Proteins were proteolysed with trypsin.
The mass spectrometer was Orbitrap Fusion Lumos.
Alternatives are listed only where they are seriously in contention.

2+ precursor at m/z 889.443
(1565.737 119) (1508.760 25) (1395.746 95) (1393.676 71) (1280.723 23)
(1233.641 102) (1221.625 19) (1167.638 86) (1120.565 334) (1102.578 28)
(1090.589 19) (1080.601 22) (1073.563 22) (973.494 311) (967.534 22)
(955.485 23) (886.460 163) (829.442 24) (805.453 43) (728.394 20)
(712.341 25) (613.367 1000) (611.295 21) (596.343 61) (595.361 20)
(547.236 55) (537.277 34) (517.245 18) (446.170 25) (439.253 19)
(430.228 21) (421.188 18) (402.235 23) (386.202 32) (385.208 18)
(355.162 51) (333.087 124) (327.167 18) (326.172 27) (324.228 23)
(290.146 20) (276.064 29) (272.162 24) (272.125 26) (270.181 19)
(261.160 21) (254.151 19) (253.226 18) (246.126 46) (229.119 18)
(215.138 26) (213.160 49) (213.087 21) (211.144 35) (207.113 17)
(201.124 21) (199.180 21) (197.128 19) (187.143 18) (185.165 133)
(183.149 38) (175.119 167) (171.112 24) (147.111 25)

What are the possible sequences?
LVGDC(+57.02)LFSGTDPILDR, probability 99%

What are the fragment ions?
* 175.12 = y1
* 290.15 = y2
* 613.37 = y5
* 728.39 = y6
* 829.44 = y7
* 886.46 = y8
* 973.49 = y9
* 1120.57 = y10
* 1233.64 = y11
* 1393.68 = y12
* 1565.74 = y14
* 213.16 = b2
* 270.18 = b3
* 385.21 = b4
* 386.20 = y3-NH3
* 595.36 = y5-H2O
* 596.34 = y5-NH3
* 955.49 = y9-H2O
* 185.17 = a2
* 183.15 = int. PI-CO
* 201.12 = int. LD-CO
* 211.14 = int. PI
* 213.09 = int. DP
* 229.12 = int. LD
* 261.16 = int. LF
* 272.13 = int. VGD
* 276.06 = int. DC(+57.02)
* 324.23 = int. PIL
* 326.17 = int. DPI
* 333.09 = int. GDC(+57.02)
* 421.19 = int. C(+57.02)LF
* 439.25 = int. DPIL
* 446.17 = int. GDC(+57.02)L

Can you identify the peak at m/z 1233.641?
What appears at m/z 1233.641 is y11, namely the last 11 residues (LFSGTDPILDR), charge 1+.

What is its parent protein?
RING-CH-type domain-containing protein (g.10960, A0A1B6EMC9, Cuerna arida), residues 237 to 252.